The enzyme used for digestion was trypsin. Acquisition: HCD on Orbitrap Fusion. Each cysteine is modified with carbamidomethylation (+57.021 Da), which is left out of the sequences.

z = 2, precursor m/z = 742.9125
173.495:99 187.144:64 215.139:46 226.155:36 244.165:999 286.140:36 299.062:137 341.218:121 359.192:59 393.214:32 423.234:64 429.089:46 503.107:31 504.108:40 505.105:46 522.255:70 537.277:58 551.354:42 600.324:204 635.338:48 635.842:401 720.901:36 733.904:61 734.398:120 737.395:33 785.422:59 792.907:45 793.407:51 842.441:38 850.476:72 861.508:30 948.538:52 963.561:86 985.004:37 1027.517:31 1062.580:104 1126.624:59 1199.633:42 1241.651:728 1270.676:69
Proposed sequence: TIAHNSLLIYDPK
Est. probability: 99%
Other candidates: none in contention
PTMs: none
Calculated mass: 1483.8035 Da
Precursor error: +4.7 ppm
Intensity explained: 79%
Bond coverage: 10 of 12
Explained peaks:
173.495 99 ?
187.144 64 a2
215.139 46 b2
226.155 36 y2-H2O
244.165 999 y2
286.140 36 ?
299.062 137 ?
341.218 121 ?
359.192 59 y3
393.214 32 ?
423.234 64 b4
429.089 46 ?
503.107 31 ?
504.108 40 ?
505.105 46 ?
522.255 70 y4
537.277 58 b5
551.354 42 ?
600.324 204 y10 2+
635.338 48 y5
635.842 401 y11 2+
720.901 36 ?
733.904 61 p-H2O 2+
734.398 120 p-NH3 2+
737.395 33 b7
785.422 59 ?
792.907 45 ?
793.407 51 ?
842.441 38 ?
850.476 72 b8
861.508 30 y7
948.538 52 y8
963.561 86 b9
985.004 37 ?
1027.517 31 ?
1062.580 104 y9
1126.624 59 b10
1199.633 42 y10
1241.651 728 b11
1270.676 69 y11